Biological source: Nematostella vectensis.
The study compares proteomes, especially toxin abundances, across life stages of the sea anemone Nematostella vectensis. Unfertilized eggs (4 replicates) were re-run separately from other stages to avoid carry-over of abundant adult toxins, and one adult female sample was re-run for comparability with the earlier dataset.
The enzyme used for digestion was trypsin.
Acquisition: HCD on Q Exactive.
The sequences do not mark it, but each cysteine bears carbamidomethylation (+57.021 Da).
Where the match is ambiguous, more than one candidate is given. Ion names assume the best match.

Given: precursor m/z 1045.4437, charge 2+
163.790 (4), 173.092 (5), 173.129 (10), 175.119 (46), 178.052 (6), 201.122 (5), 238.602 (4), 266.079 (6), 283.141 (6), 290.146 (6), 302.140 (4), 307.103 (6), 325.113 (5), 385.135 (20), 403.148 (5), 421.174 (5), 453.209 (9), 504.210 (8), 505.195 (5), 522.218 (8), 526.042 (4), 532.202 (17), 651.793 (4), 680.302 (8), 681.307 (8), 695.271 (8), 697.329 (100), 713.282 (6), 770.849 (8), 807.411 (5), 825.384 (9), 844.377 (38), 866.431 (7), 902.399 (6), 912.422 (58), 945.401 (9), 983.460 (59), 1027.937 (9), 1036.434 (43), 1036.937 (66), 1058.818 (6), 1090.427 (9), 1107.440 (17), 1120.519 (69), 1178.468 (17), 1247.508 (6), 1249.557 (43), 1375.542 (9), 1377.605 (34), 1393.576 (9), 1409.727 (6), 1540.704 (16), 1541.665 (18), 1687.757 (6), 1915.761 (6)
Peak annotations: {"y1 +R": 175.119, "y2 +D": 290.146, "y3 +Y": 453.209, "y5 +PF": 697.329, "y6 +Q": 825.384, "y7 +S": 912.422, "y8 +A": 983.460, "y9 +H": 1120.519, "y10 +E": 1249.557, "y11 +Q": 1377.605, "y12 +Y": 1540.704, "y12²⁺": 770.849, "y13 +F": 1687.757, "y13²⁺": 844.377, "y15²⁺ +SD": 945.401, "b4": 403.148, "b6 +FY": 713.282, "b9 +QEH": 1107.440, "b10 +A": 1178.468, "b12 +SQ": 1393.576, "b16": 1915.761, "y5-NH3": 680.302, "b4-H2O": 385.135, "b5-H2O": 532.202, "b6-H2O": 695.271, "b9-NH3": 1090.427, "b11-H2O": 1247.508, "b12-H2O": 1375.542, "a2": 173.092, "precursor-H2O²⁺": 1036.434, "precursor-NH3²⁺": 1036.937, "internal YQE": 421.174}
Peptide: EASDFYQEHASQPFYDR (99%)
Elemental formula: C93H124N24O32
Calculated monoisotopic mass: 2088.8813 Da
Share of listed intensity explained: 84%
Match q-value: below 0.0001
Neutral mass: 2088.873 Da
Order not shown by the fragments: E1-A2, S3-D4, P13-F14